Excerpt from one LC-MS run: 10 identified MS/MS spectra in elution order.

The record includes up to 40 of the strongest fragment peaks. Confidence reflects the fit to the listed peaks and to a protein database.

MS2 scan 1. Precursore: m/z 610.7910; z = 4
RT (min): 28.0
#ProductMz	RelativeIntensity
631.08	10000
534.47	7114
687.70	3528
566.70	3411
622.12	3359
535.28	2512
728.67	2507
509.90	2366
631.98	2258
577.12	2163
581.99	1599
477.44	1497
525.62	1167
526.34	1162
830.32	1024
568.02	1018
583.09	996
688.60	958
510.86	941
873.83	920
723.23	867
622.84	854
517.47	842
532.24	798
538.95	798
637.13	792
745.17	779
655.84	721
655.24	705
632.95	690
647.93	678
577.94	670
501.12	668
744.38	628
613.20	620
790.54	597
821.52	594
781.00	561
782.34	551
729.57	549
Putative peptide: TGVHHYSGNNIELGTACGKYYR
Confidence in the match: 0.90
Lower-ranked matches: nothing close
Fragment annotation: {"477.44": "b9^2", "501.12": "y3", "509.90": "y9^2", "532.24": "b5", "534.47": "b10^2", "581.99": "b11-H2O^2", "631.08": "y11^2", "655.24": "b12^2", "687.70": "y12^2", "728.67": "y19^3", "744.38": "y13^2", "782.34": "b7", "830.32": "y15^2", "873.83": "y16^2"}

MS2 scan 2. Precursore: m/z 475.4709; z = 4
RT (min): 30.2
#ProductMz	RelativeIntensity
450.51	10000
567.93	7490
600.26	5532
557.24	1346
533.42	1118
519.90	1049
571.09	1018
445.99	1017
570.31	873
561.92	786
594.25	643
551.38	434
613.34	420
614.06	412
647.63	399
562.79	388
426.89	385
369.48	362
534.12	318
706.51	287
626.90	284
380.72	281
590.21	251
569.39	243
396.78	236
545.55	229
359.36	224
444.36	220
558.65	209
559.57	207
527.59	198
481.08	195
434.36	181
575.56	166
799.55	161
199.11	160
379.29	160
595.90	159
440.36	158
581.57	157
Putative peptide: TPCGEGSKTWDRFQMR
Confidence in the match: 0.90
Lower-ranked matches: nothing close
Fragment annotation: {"426.89": "y6^2", "519.90": "y7^2", "533.42": "y13^3", "567.93": "y14^3", "570.31": "y8^2", "600.26": "y15^3", "706.51": "y11^2"}

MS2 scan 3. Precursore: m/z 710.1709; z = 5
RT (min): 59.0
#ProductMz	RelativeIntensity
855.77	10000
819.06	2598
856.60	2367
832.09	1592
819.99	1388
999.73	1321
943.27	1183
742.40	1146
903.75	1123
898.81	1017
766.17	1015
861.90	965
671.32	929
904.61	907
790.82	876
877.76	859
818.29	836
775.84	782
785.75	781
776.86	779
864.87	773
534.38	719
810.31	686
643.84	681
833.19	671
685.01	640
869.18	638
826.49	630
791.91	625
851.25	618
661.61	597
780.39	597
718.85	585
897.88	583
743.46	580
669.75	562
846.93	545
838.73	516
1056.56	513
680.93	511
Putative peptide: KFLVHNVKELEVLLMCNKSYCAEIAHNVSSK
Confidence in the match: 0.90
Lower-ranked matches: nothing close
Fragment annotation: {"534.38": "y5", "671.32": "y6", "742.40": "y7", "743.46": "y7 13C", "818.29": "y22^3", "832.09": "b14^2", "877.76": "y16^2", "943.27": "y17^2", "999.73": "y18^2"}

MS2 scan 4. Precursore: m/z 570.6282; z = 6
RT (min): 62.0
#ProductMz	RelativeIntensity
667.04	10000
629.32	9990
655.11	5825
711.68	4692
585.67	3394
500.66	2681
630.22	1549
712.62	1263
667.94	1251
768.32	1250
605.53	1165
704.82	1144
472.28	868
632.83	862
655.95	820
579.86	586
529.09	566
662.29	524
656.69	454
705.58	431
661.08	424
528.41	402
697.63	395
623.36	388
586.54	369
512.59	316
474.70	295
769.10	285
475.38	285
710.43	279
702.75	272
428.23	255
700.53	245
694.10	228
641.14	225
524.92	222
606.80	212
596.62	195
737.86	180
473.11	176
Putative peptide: FLVHNVKELEVLLMCNKSYCAEIAHNVSSK
Confidence in the match: 0.90
Lower-ranked matches: nothing close
Fragment annotation: {"585.67": "y16^3", "605.53": "b10^2", "629.32": "y17^3", "655.11": "b11^2", "667.04": "y18^3", "704.82": "y13^2 or y19^3", "710.43": "b6", "711.68": "b12^2", "768.32": "b13^2"}

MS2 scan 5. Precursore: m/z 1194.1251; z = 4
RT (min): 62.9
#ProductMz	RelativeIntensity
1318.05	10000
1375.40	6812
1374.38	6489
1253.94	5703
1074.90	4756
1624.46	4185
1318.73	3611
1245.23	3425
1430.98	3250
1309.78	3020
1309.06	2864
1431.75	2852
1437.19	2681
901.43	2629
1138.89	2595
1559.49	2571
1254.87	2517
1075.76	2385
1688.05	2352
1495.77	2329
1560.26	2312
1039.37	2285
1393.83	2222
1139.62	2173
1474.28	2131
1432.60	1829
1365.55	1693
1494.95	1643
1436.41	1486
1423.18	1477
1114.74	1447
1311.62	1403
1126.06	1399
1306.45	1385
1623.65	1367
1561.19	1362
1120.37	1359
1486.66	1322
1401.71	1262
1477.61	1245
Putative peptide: LLQLKSEEMQTVQQEQLLQETQALQQSFLSEKDSLLQRER
Confidence in the match: 0.90
Lower-ranked matches: nothing close
Error: +1.2 ppm
Fragment annotation: {"901.43": "y7", "1074.90": "y18^2", "1138.89": "y19^2", "1253.94": "y21^2", "1318.05": "y22^2", "1374.38": "y23^2", "1430.98": "y24^2", "1436.41": "y36^3", "1494.95": "y25^2", "1559.49": "y26^2", "1623.65": "y27^2"}

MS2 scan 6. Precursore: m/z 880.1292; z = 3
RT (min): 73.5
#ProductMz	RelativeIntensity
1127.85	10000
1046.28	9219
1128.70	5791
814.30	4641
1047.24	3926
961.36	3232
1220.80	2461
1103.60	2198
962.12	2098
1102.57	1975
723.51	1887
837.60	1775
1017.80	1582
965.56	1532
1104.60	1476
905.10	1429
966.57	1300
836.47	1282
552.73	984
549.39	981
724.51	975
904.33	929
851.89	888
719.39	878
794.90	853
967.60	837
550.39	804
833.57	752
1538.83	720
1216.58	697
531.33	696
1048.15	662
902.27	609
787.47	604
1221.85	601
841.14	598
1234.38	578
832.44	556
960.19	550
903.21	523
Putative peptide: SLGKYGIICMEDLIHEIYTVGKR
Confidence in the match: 0.90
Lower-ranked matches: nothing close
Fragment annotation: {"531.33": "b5-H2O", "549.39": "b5", "719.39": "b7", "723.51": "y6", "724.51": "y6 13C", "832.44": "b8", "836.47": "y7", "837.60": "b15^2", "902.27": "b16^2", "904.33": "y15^2", "965.56": "y8", "1102.57": "y9"}

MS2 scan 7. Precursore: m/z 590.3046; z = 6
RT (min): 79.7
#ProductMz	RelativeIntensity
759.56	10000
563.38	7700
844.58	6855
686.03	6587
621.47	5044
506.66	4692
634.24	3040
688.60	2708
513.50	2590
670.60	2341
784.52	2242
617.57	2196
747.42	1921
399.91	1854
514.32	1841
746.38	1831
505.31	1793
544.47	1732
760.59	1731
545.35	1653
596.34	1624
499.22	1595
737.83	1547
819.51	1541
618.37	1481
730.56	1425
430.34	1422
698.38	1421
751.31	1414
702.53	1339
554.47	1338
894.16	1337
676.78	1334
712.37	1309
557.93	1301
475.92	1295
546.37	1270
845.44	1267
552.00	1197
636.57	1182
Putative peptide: FQSAAIGALQEASEAYLVGLFEDTNLCAIHAKR
Confidence in the match: 0.90
Lower-ranked matches: nothing close
Fragment annotation: {"399.91": "y7^2", "505.31": "b5", "513.50": "y9^2", "621.47": "y11^2", "634.24": "y17^3", "686.03": "y12^2", "746.38": "b8", "759.56": "y13^2", "819.51": "b16^2", "844.58": "y15^2", "894.16": "y16^2"}

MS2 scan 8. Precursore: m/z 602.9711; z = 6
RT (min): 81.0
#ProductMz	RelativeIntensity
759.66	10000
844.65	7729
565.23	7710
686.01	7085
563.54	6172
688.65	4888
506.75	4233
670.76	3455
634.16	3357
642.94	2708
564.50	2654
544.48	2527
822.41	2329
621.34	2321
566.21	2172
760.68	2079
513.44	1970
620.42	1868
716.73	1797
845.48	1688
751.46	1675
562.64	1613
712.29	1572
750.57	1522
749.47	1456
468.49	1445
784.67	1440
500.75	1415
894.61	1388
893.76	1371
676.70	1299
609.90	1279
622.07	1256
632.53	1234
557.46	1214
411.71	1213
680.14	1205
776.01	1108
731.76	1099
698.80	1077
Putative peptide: FQSSAVMALQEASEAYLVGLFEDTNLCAIHAKR
Confidence in the match: 0.90
Lower-ranked matches: nothing close
Fragment annotation: {"620.42": "b6", "634.16": "y17^3", "686.01": "y12^2", "688.65": "y18^3", "751.46": "b7", "759.66": "y13^2", "822.41": "b8", "844.65": "y15^2"}

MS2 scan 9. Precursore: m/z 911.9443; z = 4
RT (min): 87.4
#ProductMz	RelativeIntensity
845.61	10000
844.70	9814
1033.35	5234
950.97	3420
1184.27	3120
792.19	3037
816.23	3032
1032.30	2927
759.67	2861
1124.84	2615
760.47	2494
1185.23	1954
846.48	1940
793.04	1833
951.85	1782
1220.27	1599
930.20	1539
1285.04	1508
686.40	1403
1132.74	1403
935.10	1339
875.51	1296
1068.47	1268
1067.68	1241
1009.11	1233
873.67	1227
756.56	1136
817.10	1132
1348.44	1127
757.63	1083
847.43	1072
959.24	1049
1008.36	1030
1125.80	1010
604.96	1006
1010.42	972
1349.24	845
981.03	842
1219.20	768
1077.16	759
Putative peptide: FQSSAVM[+15.9949]ALQEACEAYLVGLFEDTNLCAIHAKR
Confidence in the match: 0.90
Lower-ranked matches: nothing close
Fragment annotation: {"759.67": "y13^2", "816.23": "y14^2", "844.70": "y15^2", "873.67": "b16^2", "930.20": "b17^2", "950.97": "y17^2", "1032.30": "y18^2", "1067.68": "y19^2", "1219.20": "y22^2"}

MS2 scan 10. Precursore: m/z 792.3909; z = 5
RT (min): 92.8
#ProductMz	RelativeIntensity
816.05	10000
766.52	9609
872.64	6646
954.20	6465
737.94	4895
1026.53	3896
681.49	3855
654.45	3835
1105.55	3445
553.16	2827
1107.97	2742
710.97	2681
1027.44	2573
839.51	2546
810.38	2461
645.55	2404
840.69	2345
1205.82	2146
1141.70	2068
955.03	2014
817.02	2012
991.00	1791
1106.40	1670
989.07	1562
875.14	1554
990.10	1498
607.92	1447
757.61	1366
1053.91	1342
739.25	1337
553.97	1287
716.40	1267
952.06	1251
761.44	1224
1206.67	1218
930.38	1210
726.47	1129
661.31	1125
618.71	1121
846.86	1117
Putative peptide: TDLRFQSSAVMALQEACEAYLVGLFEDTNLCAIHAK
Confidence in the match: 0.90
Lower-ranked matches: nothing close
Fragment annotation: {"607.92": "y11^2", "618.71": "b11^2", "654.45": "b12^2", "681.49": "y12^2", "710.97": "b13^2", "761.44": "b6", "766.52": "y14^2", "816.05": "y15^2", "839.51": "b15^2", "846.86": "y23^3", "872.64": "y16^2", "875.14": "b16^2", "952.06": "y26^3", "954.20": "y17^2", "991.00": "b18^2", "1026.53": "b19^2", "1053.91": "y19^2", "1105.55": "b10 or y20^2", "1107.97": "b20^2"}

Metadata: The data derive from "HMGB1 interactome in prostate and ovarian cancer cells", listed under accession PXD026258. Origin (species): Homo sapiens. Experimental condition: material: cancer cells. Enzyme used for proteolysis: trypsin. These are CID spectra acquired on LTQ Orbitrap Velos. Fragments were measured at unit resolution, so match them within 0.5 m/z.